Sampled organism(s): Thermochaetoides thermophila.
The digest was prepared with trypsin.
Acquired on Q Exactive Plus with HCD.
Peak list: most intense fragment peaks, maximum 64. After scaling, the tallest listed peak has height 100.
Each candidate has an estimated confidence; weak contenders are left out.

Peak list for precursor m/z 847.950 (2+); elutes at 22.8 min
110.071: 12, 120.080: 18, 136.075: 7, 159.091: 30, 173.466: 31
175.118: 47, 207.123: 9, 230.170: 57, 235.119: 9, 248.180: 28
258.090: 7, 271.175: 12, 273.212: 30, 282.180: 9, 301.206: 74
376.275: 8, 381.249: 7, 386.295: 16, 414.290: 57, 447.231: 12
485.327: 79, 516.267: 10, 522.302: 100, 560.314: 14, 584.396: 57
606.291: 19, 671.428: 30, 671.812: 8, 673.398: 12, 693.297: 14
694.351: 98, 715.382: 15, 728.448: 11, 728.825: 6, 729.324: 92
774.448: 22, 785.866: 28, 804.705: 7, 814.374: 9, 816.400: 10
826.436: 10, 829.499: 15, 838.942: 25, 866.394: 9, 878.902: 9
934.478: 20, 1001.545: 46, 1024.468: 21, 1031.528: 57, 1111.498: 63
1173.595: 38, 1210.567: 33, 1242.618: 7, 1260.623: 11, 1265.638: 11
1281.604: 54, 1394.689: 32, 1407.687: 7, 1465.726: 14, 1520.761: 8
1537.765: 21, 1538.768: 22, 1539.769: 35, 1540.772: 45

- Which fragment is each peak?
  175.118 -> y1, 522.302 -> y4, 694.351 -> y6, 866.394 -> y8, 1024.468 -> y10, 1111.498 -> y11, 1210.567 -> y12, 1281.604 -> y13, 1394.689 -> y14, 301.206 -> b1, 414.290 -> b2, 485.327 -> b3, 584.396 -> b4, 671.428 -> b5, 728.448 -> b6, 829.499 -> b7, 1001.545 -> b9, 1173.595 -> b11, 1260.623 -> b12, 1407.687 -> b13, 271.175 -> y2-NH3, 1242.618 -> b12-H2O, 273.212 -> a1, 386.295 -> a2, 838.942 -> p-H2O++, 120.080 -> imm(F), 230.170 -> tag ion

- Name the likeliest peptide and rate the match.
  [TMT6plex]-AIAVSGTGN[Deamidated]GDSFLR
Estimated confidence: 0.99